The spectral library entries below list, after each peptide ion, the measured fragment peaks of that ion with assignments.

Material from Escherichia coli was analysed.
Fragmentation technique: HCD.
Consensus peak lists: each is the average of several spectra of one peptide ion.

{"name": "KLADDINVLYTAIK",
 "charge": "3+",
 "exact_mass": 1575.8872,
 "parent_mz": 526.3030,
 "mass_to_charge": [109.06,110.07,113.06,120.08,123.08,129.10,130.09,136.08,143.12,147.11,157.13,169.09,173.09,175.12,183.15,185.16,186.12,193.10,201.12,211.14,228.13,233.16,242.15,260.20,267.12,295.11,304.17,318.14,323.14,331.23,336.15,341.22,432.28,509.55,509.80,543.28,595.34,656.36,708.43,753.38,770.40,807.50,869.47],
 "intensity": [6,13,12,100,16,83,22,98,17,44,13,9,10,25,9,13,11,42,7,7,13,12,10,13,9,11,11,28,7,10,22,10,30,11,37,65,88,14,73,11,53,12,14],
 "annotation": ["","","","","","y1-H2O","y1-NH3","imm Y","","y1","","","int. TA","","","","","","","","int. IN","","","y2","","","","int. YTA-H2O","","y3","int. YTA","","y4","","","b5","y5","b6","y6","b7-NH3","b7","y7","b8"]}
Confidence in the match: almost certain, 99%

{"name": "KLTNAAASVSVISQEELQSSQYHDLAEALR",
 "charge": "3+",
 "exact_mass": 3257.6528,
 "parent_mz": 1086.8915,
 "mass_to_charge": [120.76,120.80,120.83,120.85,120.87,129.10,175.12,227.07,232.14,242.19,299.17,303.43,359.24,488.28,511.29,528.31,559.32,572.28,582.33,599.35,651.83,670.39,672.40,695.34,750.39,750.87,757.42,759.37,783.34,787.43,815.91,856.49,924.49,943.51,1042.58,1052.50,1069.54,1075.21,1077.22,1077.53,1078.01,1078.50,1080.88,1081.21,1088.53,1109.04,1155.68,1158.57,1202.09,1215.60,1251.62,1294.62,1295.14,1302.64,1330.66,1357.63,1366.18,1367.17,1389.68,1402.19,1459.21,1509.23,1517.73,1566.27],
 "intensity": [19,31,28,12,13,62,36,22,12,17,13,56,28,20,16,22,24,21,13,30,14,37,32,23,17,14,16,17,21,34,17,34,45,15,26,30,15,17,19,17,15,19,45,100,59,26,35,15,43,18,20,16,37,27,35,27,33,35,45,19,18,23,27,13],
 "annotation": ["","","","","","","y1","","","b2","","","y3","y4","b5-NH3","b5","y5","","b6-NH3","b6","y11++","b7","y6","y12++","","","b8","y13++","","y7","y14++","b9","y8","b10","b11","y18++","y9-H2O","","","","","","prec-H2O+++","prec-NH3+++","","y19++","b12","y20++","y21++","y10","y22++","","y23++","y11","y24++","","y25++","","y12","","","y28++","y13",""]}
Confidence in the match: almost certain, 99%